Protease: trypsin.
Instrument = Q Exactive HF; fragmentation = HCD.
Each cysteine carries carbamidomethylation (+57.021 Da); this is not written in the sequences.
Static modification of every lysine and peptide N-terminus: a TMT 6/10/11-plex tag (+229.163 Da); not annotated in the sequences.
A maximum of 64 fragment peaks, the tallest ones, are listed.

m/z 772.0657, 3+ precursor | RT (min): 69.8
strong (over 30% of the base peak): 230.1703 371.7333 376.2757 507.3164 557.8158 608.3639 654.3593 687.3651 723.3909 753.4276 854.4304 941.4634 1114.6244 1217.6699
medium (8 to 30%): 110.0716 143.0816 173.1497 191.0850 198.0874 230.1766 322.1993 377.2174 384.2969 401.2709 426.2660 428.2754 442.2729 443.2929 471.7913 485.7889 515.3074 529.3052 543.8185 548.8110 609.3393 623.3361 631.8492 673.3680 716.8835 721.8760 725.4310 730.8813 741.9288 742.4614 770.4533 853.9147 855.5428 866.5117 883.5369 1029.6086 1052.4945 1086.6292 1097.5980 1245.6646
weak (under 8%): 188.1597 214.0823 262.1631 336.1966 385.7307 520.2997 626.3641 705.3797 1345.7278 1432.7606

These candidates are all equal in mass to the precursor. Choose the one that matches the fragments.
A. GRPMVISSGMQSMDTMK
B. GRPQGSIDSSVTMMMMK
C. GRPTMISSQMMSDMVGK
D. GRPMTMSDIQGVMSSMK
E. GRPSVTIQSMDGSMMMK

Result: A, GRPMVISSGMQSMDTMK. Series b and y, matched ions: 21 for A, 4 for B, 3 for C, 4 for D and 3 for E.

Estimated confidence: almost certain
Peak labels: 230.1703 [whole tag]; 262.1631 [b3-NH3²⁺]; 336.1966 [b4²⁺]; 376.2757 [y1]; 377.2174 [b5-NH3²⁺]; 385.7307 [b5²⁺]; 426.2660 [b2-NH3]; 442.2729 [b6²⁺]; 443.2929 [b2]; 485.7889 [b7²⁺]; 507.3164 [y2]; 520.2997 [b8-H2O²⁺]; 529.3052 [b8²⁺]; 548.8110 [b9-H2O²⁺]; 557.8158 [b9²⁺]; 608.3639 [y3]; 623.3361 [b10²⁺]; 654.3593 [b4-NH3]; 687.3651 [b11²⁺]; 705.3797 [y4-H2O]; 721.8760 [b12-H2O²⁺]; 723.3909 [y4]; 730.8813 [b12²⁺]; 742.4614 [a5]; 753.4276 [b5-NH3]; 770.4533 [b5]; 853.9147 [b14²⁺]; 854.4304 [y5]; 855.5428 [a6]; 866.5117 [b6-NH3]; 883.5369 [b6]; 941.4634 [y6]; 1052.4945 [y7-NH3]; 1086.6292 [a9]; 1097.5980 [b9-NH3]; 1114.6244 [b9]; 1217.6699 [a10]; 1245.6646 [b10]